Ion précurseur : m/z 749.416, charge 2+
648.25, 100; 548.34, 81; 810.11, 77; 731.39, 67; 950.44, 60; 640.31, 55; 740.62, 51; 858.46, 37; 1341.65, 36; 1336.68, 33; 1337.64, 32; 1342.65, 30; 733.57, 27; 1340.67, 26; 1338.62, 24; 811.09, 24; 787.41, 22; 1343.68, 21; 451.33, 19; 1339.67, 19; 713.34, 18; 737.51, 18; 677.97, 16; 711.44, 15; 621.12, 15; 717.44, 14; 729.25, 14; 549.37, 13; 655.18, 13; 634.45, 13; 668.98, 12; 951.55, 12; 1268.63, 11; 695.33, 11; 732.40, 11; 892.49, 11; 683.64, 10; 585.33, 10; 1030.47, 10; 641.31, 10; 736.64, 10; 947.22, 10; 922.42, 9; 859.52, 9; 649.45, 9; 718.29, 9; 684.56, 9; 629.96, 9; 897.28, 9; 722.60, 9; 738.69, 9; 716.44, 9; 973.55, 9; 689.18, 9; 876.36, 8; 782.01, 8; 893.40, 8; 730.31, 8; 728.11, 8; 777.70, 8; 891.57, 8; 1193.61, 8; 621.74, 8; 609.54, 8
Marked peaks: y1 = 451.33, y2 = 548.34, y3 = 711.44, y4 = 858.46, y5 = 973.55, b3 = 640.31, b4 = 787.41, b5 = 950.44, a5 = 922.42, parent-18(2+) = 740.62, y2 iso1 = 549.37, b3 iso1 = 641.31, y4 iso1 = 859.52, b5 iso1 = 951.55
What it could be:
1. (tmtpro)-GYDFYPK(tmtpro) (98%)
Modified residues: a TMTpro tag on the N-terminus and a TMTpro tag on K7; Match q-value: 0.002; Protein: Tripeptidyl-peptidase 2 (Tpp2, Q64560); Location: 117-123; Specificity: one end was not made by the enzyme; Order not shown by the fragments: G1-Y2

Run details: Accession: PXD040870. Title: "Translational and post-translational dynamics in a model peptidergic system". The sample material stems from Rattus norvegicus. Sample details: strain: Sprague Dawley; material: supraoptic nucleus (neuronal cell bodies); group: treatments mixed within TMT plex: control and 48 h water deprivation; fraction: 12. The protease used was trypsin. Tandem mass spectra were obtained on Orbitrap Fusion Lumos by means of CID fragmentation. Fragment m/z values are accurate only to about 0.5.